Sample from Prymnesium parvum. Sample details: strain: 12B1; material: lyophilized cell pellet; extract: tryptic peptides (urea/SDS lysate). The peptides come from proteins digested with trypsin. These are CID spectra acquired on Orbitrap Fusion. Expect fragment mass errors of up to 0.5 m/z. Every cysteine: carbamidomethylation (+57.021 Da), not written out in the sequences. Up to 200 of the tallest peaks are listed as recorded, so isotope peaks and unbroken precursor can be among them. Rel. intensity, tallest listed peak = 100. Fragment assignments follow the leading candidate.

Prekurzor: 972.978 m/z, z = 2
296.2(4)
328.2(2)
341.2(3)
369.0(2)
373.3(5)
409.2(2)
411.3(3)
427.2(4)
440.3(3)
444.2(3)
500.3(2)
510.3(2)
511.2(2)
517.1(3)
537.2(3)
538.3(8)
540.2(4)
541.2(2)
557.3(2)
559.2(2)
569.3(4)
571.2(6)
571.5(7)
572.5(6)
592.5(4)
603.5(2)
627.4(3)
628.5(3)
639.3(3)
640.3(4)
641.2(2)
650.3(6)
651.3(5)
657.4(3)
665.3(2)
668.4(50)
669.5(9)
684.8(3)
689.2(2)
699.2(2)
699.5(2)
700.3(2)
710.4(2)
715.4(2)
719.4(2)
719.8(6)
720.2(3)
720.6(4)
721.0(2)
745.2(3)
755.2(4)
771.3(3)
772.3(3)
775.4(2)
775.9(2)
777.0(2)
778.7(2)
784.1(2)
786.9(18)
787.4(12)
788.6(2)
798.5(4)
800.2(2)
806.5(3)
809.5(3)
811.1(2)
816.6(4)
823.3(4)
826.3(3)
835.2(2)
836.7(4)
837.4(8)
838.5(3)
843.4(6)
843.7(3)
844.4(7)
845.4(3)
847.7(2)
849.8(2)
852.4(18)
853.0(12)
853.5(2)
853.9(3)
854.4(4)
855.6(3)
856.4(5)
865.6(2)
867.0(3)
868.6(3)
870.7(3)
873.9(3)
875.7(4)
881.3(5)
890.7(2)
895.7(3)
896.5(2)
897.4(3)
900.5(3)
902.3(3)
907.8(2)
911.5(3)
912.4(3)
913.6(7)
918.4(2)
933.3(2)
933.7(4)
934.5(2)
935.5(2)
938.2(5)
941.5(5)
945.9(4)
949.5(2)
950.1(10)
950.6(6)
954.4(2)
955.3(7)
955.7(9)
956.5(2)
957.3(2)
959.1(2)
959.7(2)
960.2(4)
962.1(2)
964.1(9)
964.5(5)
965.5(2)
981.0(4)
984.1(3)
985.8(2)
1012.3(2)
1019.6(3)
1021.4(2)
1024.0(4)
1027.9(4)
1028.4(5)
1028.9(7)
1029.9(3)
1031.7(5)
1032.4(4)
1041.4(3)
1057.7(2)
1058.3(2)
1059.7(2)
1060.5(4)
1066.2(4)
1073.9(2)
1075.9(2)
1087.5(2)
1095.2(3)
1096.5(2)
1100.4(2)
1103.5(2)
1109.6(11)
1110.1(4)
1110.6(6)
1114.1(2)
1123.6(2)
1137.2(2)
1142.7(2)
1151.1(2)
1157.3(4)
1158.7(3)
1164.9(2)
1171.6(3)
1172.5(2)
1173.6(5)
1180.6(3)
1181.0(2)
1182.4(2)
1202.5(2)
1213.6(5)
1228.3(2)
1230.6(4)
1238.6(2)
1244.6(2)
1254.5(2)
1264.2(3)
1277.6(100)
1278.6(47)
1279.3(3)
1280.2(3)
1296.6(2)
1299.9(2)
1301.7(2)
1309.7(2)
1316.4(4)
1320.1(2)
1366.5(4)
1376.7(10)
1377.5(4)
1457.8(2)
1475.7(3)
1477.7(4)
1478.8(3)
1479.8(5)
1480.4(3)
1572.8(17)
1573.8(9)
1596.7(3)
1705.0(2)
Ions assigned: y9 = 1109.6, y10 = 1180.6, y11 = 1277.6, y12 = 1376.7, y13 = 1475.7, y14 = 1572.8, y14++ = 786.9, y15++ = 852.4, b3 = 373.3, b5 = 569.3, b6 = 668.4, precursor-H2O++ = 964.1, b6 iso1 = 669.5, y11 iso1 = 1278.6, y12 iso1 = 1377.5, y14 iso1 = 1573.8
Peptide: LQMPVVPAPM(ox)FDEALDR
Confidence: 90%
Competing matches: n/a
Formula: C86H137N21O26S2
Matched intensity: 34%
Bonds covered: 7 of 16
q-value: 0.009
Organism: Prymnesium parvum
Observed mass: 1943.941 Da
Stretches of unproven order: L1-Q2, P9-R17